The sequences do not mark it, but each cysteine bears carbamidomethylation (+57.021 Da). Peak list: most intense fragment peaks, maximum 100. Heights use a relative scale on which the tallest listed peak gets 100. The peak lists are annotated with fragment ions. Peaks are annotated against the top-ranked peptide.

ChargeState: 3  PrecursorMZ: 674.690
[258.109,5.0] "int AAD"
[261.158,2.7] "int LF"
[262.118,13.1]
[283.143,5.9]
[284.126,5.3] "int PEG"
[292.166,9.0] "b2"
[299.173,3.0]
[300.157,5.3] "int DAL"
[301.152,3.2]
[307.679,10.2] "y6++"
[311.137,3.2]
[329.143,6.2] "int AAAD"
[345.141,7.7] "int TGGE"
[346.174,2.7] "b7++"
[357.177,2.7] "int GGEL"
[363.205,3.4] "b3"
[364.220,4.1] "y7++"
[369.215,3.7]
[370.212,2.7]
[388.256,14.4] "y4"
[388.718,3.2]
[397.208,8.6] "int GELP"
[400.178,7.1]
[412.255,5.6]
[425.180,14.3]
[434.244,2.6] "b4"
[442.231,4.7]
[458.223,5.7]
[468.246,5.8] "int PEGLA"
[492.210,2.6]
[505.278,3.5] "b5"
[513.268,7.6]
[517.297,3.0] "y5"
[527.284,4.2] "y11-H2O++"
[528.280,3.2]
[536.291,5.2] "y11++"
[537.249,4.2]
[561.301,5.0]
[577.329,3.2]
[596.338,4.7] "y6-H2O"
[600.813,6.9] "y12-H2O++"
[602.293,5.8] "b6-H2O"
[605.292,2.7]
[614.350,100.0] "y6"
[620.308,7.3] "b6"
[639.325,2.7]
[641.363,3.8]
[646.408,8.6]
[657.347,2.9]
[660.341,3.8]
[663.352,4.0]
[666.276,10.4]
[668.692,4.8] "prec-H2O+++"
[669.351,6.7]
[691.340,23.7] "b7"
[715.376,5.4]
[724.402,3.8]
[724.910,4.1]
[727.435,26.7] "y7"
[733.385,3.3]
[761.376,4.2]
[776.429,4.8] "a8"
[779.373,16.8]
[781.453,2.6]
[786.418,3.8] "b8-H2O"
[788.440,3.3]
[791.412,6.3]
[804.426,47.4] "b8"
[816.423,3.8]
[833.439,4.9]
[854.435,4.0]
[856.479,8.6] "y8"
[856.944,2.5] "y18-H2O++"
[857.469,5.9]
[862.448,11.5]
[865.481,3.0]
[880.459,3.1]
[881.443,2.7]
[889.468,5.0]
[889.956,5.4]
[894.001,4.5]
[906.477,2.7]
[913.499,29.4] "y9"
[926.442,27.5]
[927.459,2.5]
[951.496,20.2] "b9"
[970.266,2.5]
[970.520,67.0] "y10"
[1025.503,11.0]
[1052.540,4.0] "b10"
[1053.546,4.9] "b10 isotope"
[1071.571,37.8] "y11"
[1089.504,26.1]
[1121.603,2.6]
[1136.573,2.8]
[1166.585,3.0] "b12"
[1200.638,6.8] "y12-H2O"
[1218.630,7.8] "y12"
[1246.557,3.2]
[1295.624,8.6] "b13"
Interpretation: YKAAADALFTGGELPEGLAK
Match confidence: 0.99
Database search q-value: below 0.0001
Taxon: Myxococcus xanthus
Order not fixed by the main ion series: Y1-K2, G17-K20

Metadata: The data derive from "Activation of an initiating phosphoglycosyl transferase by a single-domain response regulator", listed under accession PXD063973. The biological material was derived from Myxococcus xanthus DK 1622. Recorded for this sample: strain: DK1622 background; material: cells. The protein sample was treated with trypsin for digestion. For these measurements the instrument was Orbitrap Exploris 480 and fragmentation was done by HCD.